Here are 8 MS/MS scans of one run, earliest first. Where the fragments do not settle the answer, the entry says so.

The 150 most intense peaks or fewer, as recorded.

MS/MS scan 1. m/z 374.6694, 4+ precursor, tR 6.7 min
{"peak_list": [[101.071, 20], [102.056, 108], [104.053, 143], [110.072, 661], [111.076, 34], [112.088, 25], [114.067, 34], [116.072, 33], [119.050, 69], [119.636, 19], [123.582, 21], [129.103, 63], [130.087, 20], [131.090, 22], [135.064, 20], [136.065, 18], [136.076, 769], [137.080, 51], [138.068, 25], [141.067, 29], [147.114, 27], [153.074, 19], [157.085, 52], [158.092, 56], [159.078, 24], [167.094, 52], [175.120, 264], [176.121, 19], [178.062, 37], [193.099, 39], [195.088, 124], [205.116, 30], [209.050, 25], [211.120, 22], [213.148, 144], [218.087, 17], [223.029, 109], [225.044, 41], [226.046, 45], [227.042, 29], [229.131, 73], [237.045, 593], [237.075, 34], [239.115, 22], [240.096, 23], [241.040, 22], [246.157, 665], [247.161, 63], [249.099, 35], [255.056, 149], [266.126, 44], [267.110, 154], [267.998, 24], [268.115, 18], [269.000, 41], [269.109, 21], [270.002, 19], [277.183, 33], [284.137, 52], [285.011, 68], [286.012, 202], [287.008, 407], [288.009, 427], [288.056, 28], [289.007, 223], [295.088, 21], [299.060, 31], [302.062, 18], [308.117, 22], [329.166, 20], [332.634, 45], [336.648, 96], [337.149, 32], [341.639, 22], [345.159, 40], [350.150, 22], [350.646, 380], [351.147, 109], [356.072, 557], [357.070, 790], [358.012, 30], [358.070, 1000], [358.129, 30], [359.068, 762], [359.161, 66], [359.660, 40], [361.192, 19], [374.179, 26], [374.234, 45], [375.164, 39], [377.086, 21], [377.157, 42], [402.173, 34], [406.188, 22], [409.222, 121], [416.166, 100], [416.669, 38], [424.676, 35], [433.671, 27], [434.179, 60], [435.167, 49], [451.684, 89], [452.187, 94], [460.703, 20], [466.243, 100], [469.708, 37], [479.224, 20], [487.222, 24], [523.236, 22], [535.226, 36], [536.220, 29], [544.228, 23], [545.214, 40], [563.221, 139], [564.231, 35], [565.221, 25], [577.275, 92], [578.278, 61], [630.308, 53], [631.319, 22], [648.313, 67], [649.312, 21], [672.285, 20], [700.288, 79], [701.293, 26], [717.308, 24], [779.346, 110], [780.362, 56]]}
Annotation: y1 +R at 175.120 | y2 +A at 246.157 | y2 2+ at 123.582 | y3 +Y at 409.222 | y3 2+ at 205.116 | y4 +G at 466.243 | y5 +E[Dehydrated] at 577.275 | y6 +A at 648.313 | y7 +M at 779.346 | y9 2+ +GH at 487.222 | b2 +HE at 267.110 | b4 +QG at 452.187 | b5 +A at 523.236 | b7 +GH at 717.308 | b7 2+ at 359.161 | b8 2+ +M at 424.676 | b11 2+ +AE[Dehydrated]G at 544.228 | y1-NH3 at 158.092 | y2-NH3 at 229.131 | y6-H2O at 630.308 | b2-H2O at 249.099 | b3-H2O at 377.157 | b4-H2O at 434.179 | b4-NH3 at 435.167 | b4-NH3 2+ at 218.087 | b6-NH3 at 563.221 | b7-NH3 at 700.288 | b7-H2O 2+ at 350.150 | b7-NH3 2+ at 350.646 | b8-NH3 2+ at 416.166 | b9-NH3 2+ at 451.684 | b11-H2O 2+ at 535.226 | a2 at 239.115 | AGH internal at 266.126 | imm. Q at 101.071 | imm. E at 102.056 | imm. M at 104.053 | imm. H at 110.072 | imm. R-NH3 at 112.088 | imm. Y at 136.076 | imm. H 13C at 111.076 | imm. Y 13C at 137.080 | y1 13C at 176.121 | y2 13C at 247.161 | b2 13C at 268.115 | b7-NH3 2+ 13C at 351.147 | b7 2+ 13C at 359.660 | b8-NH3 2+ 13C at 416.669 | y5 13C at 578.278 | y6 13C at 649.312 | b7-NH3 13C at 701.293
Ranked matches:
1. HEQGAGHMAE[Dehydrated]GYAR, probability 90%
Modifications: dehydration on E10
Elemental formula: C62H90N22O20S
Calculated mass: 1494.6422 Da
Precursor error: +4.2 ppm
Backbone bonds with an ion: 10 of 13
Measured neutral mass: 1494.648 Da

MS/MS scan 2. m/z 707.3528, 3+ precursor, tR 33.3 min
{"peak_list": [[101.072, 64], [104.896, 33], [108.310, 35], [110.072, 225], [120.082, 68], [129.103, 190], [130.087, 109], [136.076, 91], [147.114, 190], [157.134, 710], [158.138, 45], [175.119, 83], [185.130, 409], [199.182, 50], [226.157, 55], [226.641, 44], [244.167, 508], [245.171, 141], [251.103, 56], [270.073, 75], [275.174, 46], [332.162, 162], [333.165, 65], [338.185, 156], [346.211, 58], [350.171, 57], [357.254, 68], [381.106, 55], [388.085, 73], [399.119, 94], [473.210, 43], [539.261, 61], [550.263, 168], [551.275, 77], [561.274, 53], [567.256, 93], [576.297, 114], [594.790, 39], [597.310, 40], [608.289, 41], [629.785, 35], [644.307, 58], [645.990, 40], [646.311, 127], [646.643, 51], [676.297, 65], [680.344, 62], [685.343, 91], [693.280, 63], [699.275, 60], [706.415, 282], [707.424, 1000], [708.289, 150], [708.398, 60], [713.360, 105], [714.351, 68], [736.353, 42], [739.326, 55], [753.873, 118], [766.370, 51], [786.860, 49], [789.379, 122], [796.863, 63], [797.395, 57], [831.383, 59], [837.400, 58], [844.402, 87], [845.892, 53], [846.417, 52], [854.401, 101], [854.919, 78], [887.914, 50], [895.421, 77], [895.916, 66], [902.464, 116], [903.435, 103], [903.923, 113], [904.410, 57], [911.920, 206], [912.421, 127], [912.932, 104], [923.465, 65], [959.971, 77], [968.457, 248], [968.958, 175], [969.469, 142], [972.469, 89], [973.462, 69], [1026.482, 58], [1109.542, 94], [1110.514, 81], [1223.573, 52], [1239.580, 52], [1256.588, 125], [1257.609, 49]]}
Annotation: y1 +K at 147.114 | y2 +Q at 275.174 | y3 +A at 346.211 | y5 +TE at 576.297 | y6 +H at 713.360 | y7 +M at 844.402 | y8 +Q at 972.469 | y9 +H at 1109.542 | y10 +F at 1256.588 | y11 2+ +L at 685.343 | y12 2+ +H at 753.873 | y13 2+ +S at 797.395 | y14 2+ +N at 854.401 | y15 2+ +N[Deamidated] at 911.920 | y16 2+ +L at 968.457 | b2 +AL at 185.130 | b15 2+ at 887.914 | y1-H2O at 129.103 | y1-NH3 at 130.087 | y10-NH3 at 1239.580 | y14-NH3 2+ at 845.892 | y16-NH3 2+ at 959.971 | a2 at 157.134 | SHL internal at 338.185 | imm. Q at 101.072 | imm. H at 110.072 | imm. F at 120.082 | a2 13C at 158.138 | y15 2+ 13C at 912.421 | y16 2+ 13C at 968.958
Ranked matches:
1. ALLN[Deamidated]NSHLFHQMHTEAQK, probability 85%
2. ALLNN[Deamidated]SHLFHQMHTEAQK, probability 15%
Modifications: deamidation on N4
Elemental formula: C92H142N28O28S
Calculated mass: 2119.0269 Da
Precursor error: +4.6 ppm
Backbone bonds with an ion: 15 of 17
Measured neutral mass: 2119.037 Da

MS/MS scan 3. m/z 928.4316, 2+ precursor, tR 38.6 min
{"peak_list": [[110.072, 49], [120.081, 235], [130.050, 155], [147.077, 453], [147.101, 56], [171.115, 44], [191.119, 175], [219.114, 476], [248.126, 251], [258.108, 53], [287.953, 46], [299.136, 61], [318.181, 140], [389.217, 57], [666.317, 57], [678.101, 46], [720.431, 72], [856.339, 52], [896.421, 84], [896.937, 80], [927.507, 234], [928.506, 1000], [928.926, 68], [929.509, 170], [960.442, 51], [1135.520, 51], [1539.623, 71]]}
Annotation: y1 +Q at 147.077 | y2 +T at 248.126 | y10 at 960.442 | b2 +FA at 219.114 | b3 +V at 318.181 | b4 +A at 389.217 | b6 +NY at 666.317 | b8 +TE at 896.421 | y1-NH3 at 130.050 | a2 at 191.119 | AV internal at 171.115 | imm. H at 110.072 | imm. F at 120.081
Ranked matches:
1. FAVANYTEHSLGSGSSTQ, probability 90%
Modifications: none
Elemental formula: C79H118N22O30
Calculated mass: 1854.8384 Da
Precursor error: +5.5 ppm
Backbone bonds with an ion: 7 of 17
Measured neutral mass: 1854.849 Da

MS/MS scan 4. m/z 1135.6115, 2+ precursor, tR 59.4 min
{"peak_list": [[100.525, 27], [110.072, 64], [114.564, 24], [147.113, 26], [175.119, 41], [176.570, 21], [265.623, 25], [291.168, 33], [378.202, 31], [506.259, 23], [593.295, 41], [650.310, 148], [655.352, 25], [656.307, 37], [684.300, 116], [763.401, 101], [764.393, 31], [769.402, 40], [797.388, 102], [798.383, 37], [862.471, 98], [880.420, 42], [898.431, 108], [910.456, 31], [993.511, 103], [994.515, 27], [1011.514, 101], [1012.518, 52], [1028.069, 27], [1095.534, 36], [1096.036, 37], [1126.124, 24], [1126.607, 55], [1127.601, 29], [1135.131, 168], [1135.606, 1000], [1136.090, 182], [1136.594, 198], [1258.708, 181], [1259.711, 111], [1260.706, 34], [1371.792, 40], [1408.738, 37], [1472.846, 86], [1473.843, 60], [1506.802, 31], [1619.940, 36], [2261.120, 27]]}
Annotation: y1 +K at 147.113 | y3 +SG at 291.168 | y4 +S at 378.202 | y5 +Q at 506.259 | y6 +S at 593.295 | y7 +G at 650.310 | y8 +I at 763.401 | y9 +V at 862.471 | y13 at 1258.708 | y14 +L at 1371.792 | y15 +T at 1472.846 | y21 2+ at 1028.069 | b7 at 684.300 | b8 +L at 797.388 | b9 +T at 898.431 | b10 +L at 1011.514 | b15 at 1506.802 | b16 +I at 1619.940 | b9-H2O at 880.420 | b10-H2O at 993.511 | a7 at 656.307 | precursor-H2O 2+ at 1126.124 | precursor-NH3 2+ at 1126.607 | imm. H at 110.072 | b10-H2O 13C at 994.515 | b10 13C at 1012.518 | y13 13C at 1259.711 | y13 13C2 at 1260.706 | y15 13C at 1473.843
Ranked matches:
1. VDSSSAHLTLPSIVVIGSQSSGK picked at isotope +1, probability 99%
Modifications: none
Elemental formula: C97H165N27O35
Calculated mass: 2268.1961 Da
Backbone bonds with an ion: 13 of 22
Measured neutral mass: 2269.208 Da (M+1 peak)

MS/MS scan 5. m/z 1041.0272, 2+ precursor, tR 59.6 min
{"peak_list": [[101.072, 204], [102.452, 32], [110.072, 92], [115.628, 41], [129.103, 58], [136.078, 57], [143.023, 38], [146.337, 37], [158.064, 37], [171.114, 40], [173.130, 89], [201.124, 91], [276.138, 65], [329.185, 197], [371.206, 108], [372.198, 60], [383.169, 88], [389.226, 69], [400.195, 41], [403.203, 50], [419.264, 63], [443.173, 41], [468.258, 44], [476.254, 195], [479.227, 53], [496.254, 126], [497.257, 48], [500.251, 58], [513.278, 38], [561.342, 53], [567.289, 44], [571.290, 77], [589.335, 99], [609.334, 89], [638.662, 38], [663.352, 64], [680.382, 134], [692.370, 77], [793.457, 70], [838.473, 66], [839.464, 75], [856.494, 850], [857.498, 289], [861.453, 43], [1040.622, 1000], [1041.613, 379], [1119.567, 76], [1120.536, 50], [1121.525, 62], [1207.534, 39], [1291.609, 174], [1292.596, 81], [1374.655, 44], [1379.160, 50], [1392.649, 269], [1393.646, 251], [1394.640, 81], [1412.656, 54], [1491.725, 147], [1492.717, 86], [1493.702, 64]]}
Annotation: y3 +HSK at 371.206 | y4 +E at 500.251 | y5 +A at 571.290 | y11 at 1119.567 | y13 +GN[Deamidated] at 1291.609 | y14 +T at 1392.649 | y15 +V at 1491.725 | b2 +SL at 201.124 | b3 +Q at 329.185 | b4 +F at 476.254 | b5 +L at 589.335 | y1-H2O at 129.103 | y14-H2O at 1374.655 | a2 at 173.130 | a5 at 561.342 | imm. Q at 101.072 | imm. H at 110.072 | y14 13C at 1393.646 | y14 13C2 at 1394.640 | y15 13C at 1492.717
Ranked matches:
1. SLQFLVTGN[Deamidated]GSSGFLAEHSK picked at isotope +1, probability 90%
Modifications: deamidation on N9
Elemental formula: C92H142N24O31
Calculated mass: 2079.0273 Da
Backbone bonds with an ion: 10 of 19
Measured neutral mass: 2080.040 Da (M+1 peak)

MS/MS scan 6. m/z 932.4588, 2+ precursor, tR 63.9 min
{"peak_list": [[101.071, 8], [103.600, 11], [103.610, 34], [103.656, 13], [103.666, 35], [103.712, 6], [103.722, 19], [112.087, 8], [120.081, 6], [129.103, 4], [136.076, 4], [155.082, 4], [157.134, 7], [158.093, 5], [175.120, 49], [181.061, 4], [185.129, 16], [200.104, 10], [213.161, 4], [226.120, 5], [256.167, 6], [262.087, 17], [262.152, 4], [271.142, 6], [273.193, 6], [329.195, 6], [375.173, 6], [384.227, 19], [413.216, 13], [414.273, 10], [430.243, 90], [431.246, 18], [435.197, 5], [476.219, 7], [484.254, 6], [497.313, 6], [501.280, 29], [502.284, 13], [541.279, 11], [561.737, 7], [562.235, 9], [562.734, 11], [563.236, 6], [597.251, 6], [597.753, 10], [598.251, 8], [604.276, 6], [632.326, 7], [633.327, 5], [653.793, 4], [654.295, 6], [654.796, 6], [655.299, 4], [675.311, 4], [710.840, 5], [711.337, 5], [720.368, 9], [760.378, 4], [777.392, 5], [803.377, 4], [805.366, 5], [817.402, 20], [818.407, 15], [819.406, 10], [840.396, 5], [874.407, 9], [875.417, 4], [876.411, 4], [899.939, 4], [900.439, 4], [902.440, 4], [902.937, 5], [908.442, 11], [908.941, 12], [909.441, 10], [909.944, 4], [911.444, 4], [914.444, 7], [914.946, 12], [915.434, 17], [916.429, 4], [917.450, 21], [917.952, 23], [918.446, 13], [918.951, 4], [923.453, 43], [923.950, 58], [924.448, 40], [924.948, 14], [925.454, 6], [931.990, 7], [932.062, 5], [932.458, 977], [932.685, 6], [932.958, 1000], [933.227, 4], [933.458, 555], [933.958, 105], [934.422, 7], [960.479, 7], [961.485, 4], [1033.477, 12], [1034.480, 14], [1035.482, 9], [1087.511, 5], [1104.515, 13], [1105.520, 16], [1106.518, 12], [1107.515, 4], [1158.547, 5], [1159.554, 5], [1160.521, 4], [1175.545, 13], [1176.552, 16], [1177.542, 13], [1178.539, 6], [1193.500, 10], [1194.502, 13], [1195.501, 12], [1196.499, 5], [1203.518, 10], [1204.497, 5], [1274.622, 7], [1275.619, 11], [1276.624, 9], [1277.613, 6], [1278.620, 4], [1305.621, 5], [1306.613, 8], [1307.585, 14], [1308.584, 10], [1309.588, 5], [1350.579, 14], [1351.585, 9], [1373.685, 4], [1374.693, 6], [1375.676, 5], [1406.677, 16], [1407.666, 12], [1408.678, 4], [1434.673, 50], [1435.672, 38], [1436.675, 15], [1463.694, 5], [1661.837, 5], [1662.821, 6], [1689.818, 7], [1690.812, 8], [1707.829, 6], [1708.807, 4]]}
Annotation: nothing assigned
Ranked matches: unknown
Measured neutral mass: 1862.903 Da

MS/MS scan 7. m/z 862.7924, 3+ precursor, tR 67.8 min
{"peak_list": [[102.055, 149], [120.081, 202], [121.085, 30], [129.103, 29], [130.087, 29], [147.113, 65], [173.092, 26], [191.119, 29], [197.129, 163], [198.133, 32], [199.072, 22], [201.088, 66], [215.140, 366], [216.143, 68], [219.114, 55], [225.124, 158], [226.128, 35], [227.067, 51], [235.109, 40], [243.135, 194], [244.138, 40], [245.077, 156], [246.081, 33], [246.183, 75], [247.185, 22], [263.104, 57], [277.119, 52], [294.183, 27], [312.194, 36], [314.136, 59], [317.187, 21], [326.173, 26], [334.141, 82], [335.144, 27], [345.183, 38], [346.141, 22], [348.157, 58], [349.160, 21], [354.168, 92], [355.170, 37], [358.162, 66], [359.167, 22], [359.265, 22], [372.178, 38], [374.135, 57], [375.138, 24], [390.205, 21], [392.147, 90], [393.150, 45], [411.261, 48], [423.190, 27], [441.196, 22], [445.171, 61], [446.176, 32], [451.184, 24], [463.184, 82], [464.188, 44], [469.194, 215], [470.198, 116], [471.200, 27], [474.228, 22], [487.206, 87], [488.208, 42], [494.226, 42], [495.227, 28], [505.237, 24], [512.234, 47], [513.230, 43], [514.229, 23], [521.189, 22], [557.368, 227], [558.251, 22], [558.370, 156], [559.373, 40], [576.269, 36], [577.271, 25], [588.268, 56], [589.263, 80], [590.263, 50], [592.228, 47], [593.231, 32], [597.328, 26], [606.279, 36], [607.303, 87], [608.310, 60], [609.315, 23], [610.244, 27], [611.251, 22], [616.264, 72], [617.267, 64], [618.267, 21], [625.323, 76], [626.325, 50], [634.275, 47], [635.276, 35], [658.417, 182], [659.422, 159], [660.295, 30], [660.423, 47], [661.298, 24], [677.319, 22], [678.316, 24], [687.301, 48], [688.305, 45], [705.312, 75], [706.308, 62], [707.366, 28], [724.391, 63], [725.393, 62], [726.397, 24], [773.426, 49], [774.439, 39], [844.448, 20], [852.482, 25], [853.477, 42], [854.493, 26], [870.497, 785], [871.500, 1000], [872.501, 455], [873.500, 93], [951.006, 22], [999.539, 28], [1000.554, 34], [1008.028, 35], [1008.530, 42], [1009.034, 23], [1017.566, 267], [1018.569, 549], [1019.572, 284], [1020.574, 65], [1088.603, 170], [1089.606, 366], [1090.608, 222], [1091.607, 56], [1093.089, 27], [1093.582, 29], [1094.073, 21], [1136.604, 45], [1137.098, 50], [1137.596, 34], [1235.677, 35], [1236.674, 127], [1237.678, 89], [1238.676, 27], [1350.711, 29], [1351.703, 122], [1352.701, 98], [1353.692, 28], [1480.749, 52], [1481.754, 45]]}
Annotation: y16 2+ at 951.006 | y17 2+ +N at 1008.028 | y19 2+ +GL at 1093.089 | y20 2+ +S at 1136.604 | b2 +AE at 201.088 | a2 at 173.092 | imm. E at 102.055 | y17 2+ 13C at 1008.530 | y17 2+ 13C2 at 1009.034 | y19 2+ 13C at 1093.582 | y20 2+ 13C at 1137.098 | y20 2+ 13C2 at 1137.596
Ranked matches:
1. AELSGLNTEVVGIEDIEKLEDRR picked at isotope +1, probability 60%
2. something unlisted, probability 40%
Measured neutral mass: 2585.355 Da (M+1 peak)

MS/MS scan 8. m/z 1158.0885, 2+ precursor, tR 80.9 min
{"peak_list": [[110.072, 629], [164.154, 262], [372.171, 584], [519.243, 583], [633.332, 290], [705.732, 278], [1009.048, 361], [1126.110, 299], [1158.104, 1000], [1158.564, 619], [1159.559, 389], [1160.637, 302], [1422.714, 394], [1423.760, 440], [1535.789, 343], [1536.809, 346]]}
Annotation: y11 at 1160.637 | y13 +FD at 1422.714 | y14 +L at 1535.789 | b3 +AYH at 372.171 | b4 +F at 519.243 | imm. H at 110.072
Ranked matches:
1. AYHFLM[Oxidation]LFDSSAAVQSEILR picked at isotope +1, probability 90%
Modifications: oxidation on M6
Elemental formula: C105H160N26O31S
Calculated mass: 2313.1464 Da
Backbone bonds with an ion: 5 of 19
Measured neutral mass: 2314.162 Da (M+1 peak)

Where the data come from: Species: Saccharomyces cerevisiae. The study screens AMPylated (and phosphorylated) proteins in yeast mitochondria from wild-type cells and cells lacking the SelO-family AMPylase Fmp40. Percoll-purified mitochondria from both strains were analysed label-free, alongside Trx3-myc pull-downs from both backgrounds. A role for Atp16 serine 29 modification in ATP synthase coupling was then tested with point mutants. The sample: material: mitochondria; genotype: fmp40 deletion; method: Orbitrap Exploris 480, DDA positive mode. Cleavage enzyme: trypsin. The spectra were recorded with HCD fragmentation.